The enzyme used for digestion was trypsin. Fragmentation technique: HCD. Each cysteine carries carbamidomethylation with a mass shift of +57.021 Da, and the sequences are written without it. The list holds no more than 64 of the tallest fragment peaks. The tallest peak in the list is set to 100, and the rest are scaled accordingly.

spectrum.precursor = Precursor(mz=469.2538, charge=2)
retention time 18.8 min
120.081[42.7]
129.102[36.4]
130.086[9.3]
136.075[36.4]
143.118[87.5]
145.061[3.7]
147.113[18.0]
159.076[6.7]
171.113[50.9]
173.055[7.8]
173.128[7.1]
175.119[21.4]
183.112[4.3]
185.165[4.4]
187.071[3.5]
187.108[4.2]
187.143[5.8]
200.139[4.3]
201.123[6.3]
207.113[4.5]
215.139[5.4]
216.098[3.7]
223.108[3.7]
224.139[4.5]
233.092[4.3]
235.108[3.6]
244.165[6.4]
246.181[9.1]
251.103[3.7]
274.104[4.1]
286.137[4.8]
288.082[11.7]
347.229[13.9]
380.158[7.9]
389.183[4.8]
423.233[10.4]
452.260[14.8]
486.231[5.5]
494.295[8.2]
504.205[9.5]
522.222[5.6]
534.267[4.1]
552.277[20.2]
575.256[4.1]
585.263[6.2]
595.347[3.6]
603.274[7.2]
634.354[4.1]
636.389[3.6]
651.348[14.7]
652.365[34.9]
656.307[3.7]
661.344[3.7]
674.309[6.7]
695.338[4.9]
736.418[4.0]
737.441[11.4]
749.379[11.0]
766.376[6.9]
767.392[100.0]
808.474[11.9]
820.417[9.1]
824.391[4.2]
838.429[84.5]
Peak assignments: y1 at 147.113, y2 at 246.181, y3 at 347.229, y4 at 494.295, y5 at 595.347, y6 at 652.365, y7 at 767.392, y8 at 838.429, b2 at 171.113, b3 at 286.137, y1-H2O at 129.102, y1-NH3 at 130.086, y6-H2O at 634.354, y7-H2O at 749.379, y8-H2O at 820.417, b7-H2O at 674.309, a2 at 143.118, internal-GT at 159.076, internal-TV-CO at 173.128, internal-TV-H2O at 183.112, internal-AD at 187.071, internal-TV at 201.123, internal-DGT at 274.104, imm F at 120.081
Peptide candidates:
- VADGTFTVK - 0.99
Modified residues: none | Chemical formula: C42H68N10O14 | Precursor error: +1.5 ppm | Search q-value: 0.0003 | Residues whose order the peaks leave open: none
Looks chimeric with: DGDVETFR [z=2] - b2 at 173.055, y1 at 175.119, b3 at 288.082, y3 at 423.233, y4 at 552.277, y5 at 651.348, y6 at 766.376